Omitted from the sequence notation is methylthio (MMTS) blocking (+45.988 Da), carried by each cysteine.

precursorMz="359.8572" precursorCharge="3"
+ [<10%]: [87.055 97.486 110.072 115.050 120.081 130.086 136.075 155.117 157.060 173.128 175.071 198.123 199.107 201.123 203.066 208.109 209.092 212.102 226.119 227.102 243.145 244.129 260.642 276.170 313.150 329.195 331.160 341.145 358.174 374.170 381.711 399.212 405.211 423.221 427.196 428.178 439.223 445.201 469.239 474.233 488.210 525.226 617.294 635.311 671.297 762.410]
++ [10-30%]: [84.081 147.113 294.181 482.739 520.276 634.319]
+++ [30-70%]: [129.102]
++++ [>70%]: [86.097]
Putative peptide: LSDKNPEFK
P(correct): 0.99
Error: -0.4 ppm; Explained intensity: 90%; Source protein: High-affinity nicotinic acid transporter (TNA1, P53322); Precursor neutral mass: 1076.550 Da
Explained peaks:
147.113	y1
294.181	y2
423.221	y3
520.276	y4
260.642	y4²⁺
634.319	y5
762.410	y6
381.711	y6²⁺
439.223	y7²⁺
482.739	y8²⁺
201.123	b2
129.102	y1-H2O
130.086	y1-NH3
276.170	y2-H2O
405.211	y3-H2O
617.294	y5-NH3
173.128	a2
175.071	int SD-CO
199.107	int PE-CO
203.066	int SD
209.092	int PE-H2O
212.102	int NP
227.102	int PE
243.145	int KN
244.129	int DK
313.150	int SDK-H2O
331.160	int SDK
341.145	int NPE
358.174	int DKN
374.170	int PEF
445.201	int SDKN
469.239	int KNPE
488.210	int NPEF
84.081	Imm-K-NH3
86.097	Imm-L/I
87.055	Imm-N
120.081	Imm-F

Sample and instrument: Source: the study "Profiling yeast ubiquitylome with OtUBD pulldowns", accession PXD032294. Sample from Saccharomyces cerevisiae. Experimental condition: material: whole cell lysate, affinity pulldown eluate; medium: YPD; time: mid-exponential phase. The proteins underwent trypsin digestion. Mass spectrometer: Q Exactive.